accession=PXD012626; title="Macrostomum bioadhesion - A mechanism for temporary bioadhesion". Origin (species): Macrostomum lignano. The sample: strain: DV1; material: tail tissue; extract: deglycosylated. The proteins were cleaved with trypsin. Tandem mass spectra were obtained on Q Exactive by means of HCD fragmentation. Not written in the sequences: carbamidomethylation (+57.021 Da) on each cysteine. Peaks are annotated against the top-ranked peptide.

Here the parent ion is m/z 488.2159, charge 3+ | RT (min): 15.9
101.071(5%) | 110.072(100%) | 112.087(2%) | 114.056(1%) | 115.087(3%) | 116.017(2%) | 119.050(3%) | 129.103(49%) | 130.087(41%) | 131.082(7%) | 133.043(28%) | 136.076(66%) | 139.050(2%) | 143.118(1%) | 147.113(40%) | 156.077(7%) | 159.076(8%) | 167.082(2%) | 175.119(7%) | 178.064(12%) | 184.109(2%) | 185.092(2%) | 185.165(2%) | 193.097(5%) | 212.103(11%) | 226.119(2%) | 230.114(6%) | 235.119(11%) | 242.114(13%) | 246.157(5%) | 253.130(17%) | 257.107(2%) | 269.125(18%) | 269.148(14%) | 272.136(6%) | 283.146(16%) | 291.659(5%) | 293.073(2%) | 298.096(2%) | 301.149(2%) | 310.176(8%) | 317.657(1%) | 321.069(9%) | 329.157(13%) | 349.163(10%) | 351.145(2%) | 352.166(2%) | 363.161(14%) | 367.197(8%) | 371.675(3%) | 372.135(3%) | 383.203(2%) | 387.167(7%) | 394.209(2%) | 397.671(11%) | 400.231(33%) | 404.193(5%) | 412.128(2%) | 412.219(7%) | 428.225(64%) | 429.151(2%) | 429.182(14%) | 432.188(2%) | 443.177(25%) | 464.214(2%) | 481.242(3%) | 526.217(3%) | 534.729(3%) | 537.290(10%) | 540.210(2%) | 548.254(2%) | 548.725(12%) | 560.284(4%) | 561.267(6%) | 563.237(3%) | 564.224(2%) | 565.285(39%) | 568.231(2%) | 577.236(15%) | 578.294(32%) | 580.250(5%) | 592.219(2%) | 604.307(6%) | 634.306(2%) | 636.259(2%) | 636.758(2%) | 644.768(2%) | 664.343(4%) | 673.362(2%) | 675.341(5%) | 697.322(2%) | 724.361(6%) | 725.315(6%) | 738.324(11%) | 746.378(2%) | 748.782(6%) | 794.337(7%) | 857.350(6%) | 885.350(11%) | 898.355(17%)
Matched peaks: 147.113 y1, 310.176 y2, 367.197 y3, 481.242 y4, 578.294 y5, 738.324 y6, 898.355 y7, 272.136 b2, 329.157 b3, 428.225 b4, 565.285 b5, 283.146 b5^2+, 725.315 b6, 363.161 b6^2+, 885.350 b7, 443.177 b7^2+, 548.725 b9^2+, 577.236 b10^2+, 129.103 y1-H2O, 130.087 y1-NH3, 464.214 y4-NH3, 561.267 y5-NH3, 644.768 y11-H2O^2+, 156.077 b3-H2O^2+, 548.254 b5-NH3, 540.210 b9-NH3^2+, 568.231 b10-H2O^2+, 400.231 a4, 537.290 a5, 697.322 a6, 857.350 a7, 184.109 int(PN-CO), 212.103 int(PN), 269.125 int(PNG), 293.073 int(CC-CO), 298.096 int(HC), 321.069 int(CC), 372.135 int(CPN), 432.188 int(PNGY), 110.072 imm H, 112.087 imm R-NH3, 133.043 imm C(cam), 136.076 imm Y
Top candidate: RDGVHCCPNGYK - 0.99
Modified residues: only the fixed ones
Formula: C59H91N21O19S2
Calculated monoisotopic mass: 1461.6242 Da
Error: +1.2 ppm
Termini: one end was not made by the enzyme
Order not shown by the fragments: R1-D2